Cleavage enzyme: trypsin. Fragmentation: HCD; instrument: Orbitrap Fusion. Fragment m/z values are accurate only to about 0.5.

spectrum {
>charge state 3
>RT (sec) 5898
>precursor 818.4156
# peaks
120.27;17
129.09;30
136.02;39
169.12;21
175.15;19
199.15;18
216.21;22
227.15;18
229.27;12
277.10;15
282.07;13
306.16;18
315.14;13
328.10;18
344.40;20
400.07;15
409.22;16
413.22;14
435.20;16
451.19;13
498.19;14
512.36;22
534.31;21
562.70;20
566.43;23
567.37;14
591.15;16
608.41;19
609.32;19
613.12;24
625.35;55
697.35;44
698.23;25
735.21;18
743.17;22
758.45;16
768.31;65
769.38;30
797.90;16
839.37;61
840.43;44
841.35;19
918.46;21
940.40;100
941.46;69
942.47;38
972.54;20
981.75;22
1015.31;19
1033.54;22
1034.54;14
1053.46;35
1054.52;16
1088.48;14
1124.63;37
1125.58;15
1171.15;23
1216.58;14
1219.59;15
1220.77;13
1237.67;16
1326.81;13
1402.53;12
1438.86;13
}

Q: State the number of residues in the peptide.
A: Residues: 22.

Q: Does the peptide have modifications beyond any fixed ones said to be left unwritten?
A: Negative.

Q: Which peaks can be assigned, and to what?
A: 175.15 = y1 +R; 306.16 = y2 +M; 435.20 = y3 +E; 534.31 = y4 +V; 697.35 = y5 +Y; 768.31 = y6 +A; 839.37 = y7 +A; 940.40 = y8 +T; 1053.46 = y9 +L; 1216.58 = y10 +Y; 1402.53 = y12 +AD; 758.45 = y13++ +L; 216.21 = b2 +SK; 512.36 = b5 +QPA; 625.35 = b6 +I; 1237.67 = b12; 199.15 = b2-NH3; 1033.54 = b10-H2O; 1219.59 = b12-H2O; 413.22 = a4; 136.02 = imm(Y); 698.23 = y5 iso1; 769.38 = y6 iso1; 941.46 = y8 iso1; 1054.52 = y9 iso1; 1220.77 = b12-H2O iso1

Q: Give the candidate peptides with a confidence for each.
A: {"SKQPAIPESLADYLTAAYVEMR": "99%"}

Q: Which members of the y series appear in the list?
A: y1, y2, y3, y4, y5, y6, y7, y8, y9, y10, y12 and y13.

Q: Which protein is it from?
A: DNA replication licensing factor mcm7-B (mcm7-b, Q7ZXB1), residues 567 to 588.

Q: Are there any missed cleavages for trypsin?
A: 1 left uncut: after K2.